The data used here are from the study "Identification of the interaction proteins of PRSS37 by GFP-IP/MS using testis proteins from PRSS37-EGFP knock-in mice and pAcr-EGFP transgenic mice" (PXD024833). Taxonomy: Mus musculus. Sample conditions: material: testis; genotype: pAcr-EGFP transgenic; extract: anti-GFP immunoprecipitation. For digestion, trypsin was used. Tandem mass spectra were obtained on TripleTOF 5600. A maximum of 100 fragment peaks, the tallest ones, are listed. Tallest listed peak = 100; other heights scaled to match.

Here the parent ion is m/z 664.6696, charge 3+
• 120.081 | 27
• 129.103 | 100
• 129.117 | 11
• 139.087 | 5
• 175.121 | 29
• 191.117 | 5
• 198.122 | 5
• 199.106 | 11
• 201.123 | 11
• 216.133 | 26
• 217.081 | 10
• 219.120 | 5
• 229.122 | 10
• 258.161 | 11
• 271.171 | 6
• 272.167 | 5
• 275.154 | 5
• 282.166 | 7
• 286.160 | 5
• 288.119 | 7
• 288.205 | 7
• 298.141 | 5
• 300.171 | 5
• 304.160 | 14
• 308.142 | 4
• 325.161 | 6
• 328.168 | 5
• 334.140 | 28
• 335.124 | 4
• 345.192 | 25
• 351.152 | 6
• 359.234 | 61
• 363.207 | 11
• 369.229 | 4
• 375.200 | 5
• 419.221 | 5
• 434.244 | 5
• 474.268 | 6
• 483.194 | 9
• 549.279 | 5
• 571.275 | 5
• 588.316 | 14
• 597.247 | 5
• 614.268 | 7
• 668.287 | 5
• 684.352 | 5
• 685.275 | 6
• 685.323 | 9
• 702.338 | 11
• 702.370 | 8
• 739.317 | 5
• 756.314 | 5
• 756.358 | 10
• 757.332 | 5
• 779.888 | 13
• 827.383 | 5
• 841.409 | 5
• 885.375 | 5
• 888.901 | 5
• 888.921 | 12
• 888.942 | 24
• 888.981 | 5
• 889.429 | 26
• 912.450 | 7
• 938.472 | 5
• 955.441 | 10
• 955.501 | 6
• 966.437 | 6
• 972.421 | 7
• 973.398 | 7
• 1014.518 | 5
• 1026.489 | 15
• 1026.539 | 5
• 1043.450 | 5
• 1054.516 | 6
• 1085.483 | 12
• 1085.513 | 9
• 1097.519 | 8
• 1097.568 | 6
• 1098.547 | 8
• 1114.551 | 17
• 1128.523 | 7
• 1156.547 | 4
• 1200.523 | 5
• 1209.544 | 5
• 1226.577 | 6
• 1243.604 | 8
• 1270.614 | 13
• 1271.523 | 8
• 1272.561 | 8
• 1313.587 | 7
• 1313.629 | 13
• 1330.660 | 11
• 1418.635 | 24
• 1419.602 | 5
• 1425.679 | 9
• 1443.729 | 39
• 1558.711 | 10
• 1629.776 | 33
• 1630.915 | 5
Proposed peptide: SKFADLSEAANRNNDALR
Chance of being right: 99%
Runners-up: none in contention
Theoretical neutral mass: 1990.9821 Da | Backbone bonds with an ion: 13 of 17 | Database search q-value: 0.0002 | Protein match: Vimentin (Vim, P20152) | Residues: 293-310 | Observed mass: 1990.987 Da | Order not fixed by the main ion series: S1-K2, A9-R12
What each peak is:
| m/z | ion |
|---|---|
| 120.081 | Imm-F |
| 175.121 | y1 |
| 198.122 | b2-H2O |
| 199.106 | b2-NH3 |
| 201.123 | internal LS |
| 216.133 | b2 |
| 217.081 | internal SE |
| 229.122 | y4-NH3++ |
| 288.119 | internal SEA |
| 288.205 | y2 |
| 334.140 | internal FAD |
| 345.192 | b3-H2O |
| 359.234 | y3 |
| 363.207 | b3 |
| 375.200 | b7++ |
| 434.244 | b4 |
| 474.268 | y4 |
| 549.279 | y10-NH3++ |
| 571.275 | y5-NH3 |
| 588.316 | y5 |
| 684.352 | y6-H2O |
| 685.323 | y6-NH3 |
| 702.370 | y6 |
| 779.888 | y14++ |
| 888.942 | y16++ |
| 1026.489 | y9-NH3 |
| 1097.568 | y10-NH3 |
| 1114.551 | y10 |
| 1226.577 | y11-NH3 |
| 1243.604 | y11 |
| 1313.629 | y12-NH3 |
| 1330.660 | y12 |
| 1443.729 | y13 |
| 1629.776 | y15 |